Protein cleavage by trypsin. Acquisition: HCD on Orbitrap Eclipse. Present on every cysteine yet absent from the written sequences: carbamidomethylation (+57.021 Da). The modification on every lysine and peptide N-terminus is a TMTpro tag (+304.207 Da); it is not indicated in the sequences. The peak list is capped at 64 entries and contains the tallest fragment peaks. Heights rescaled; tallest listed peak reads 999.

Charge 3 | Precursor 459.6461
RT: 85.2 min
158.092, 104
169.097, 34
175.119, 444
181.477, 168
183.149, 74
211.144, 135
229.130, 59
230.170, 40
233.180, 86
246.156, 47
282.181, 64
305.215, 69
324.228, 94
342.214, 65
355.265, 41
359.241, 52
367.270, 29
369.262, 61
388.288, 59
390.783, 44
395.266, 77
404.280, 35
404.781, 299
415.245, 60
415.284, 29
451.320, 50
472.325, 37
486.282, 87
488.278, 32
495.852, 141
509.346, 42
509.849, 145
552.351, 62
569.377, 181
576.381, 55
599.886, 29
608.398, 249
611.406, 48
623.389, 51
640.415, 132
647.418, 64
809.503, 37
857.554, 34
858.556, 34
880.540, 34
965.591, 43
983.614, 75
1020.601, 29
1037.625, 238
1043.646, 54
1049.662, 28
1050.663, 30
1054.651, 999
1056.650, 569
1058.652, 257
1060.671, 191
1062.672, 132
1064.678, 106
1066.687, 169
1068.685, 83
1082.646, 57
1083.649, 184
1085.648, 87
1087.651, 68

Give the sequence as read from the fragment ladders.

Precursor record: m/z 459.6461 | charge 3+ | neutral mass 1375.916 Da.

For the y series, read from the C-terminus and start from water plus a proton (19.018):
y1 175.119: +156.101 = R
y2 246.156: +71.037 = A
y3 359.241: +113.085 = L/I
y4 472.325: +113.084 = L/I
y5 569.377: +97.052 = P
y6 640.415: +71.038 = A
Remainder from the last y ion to MH+: 736.51 = K(+304.21) with the terminal +304.21

Record: peptide KAPLLAR, matched; mass 1375.916 Da, calculated. Caveat: nothing in these steps tells L from I.

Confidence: almost certain, 99%
Labelled peaks:
y1-NH3 158.092
y1 175.119
y2-NH3 229.130
y2 246.156
internal APL 282.181
whole tag 305.215
internal PLL 324.228
y3-NH3 342.214
y3 359.241
b1²⁺ 369.262
internal APLL 395.266
b2²⁺ 404.781
y4 472.325
b4²⁺ 509.849
y5-NH3 552.351
y5 569.377
y6-NH3 623.389
y6 640.415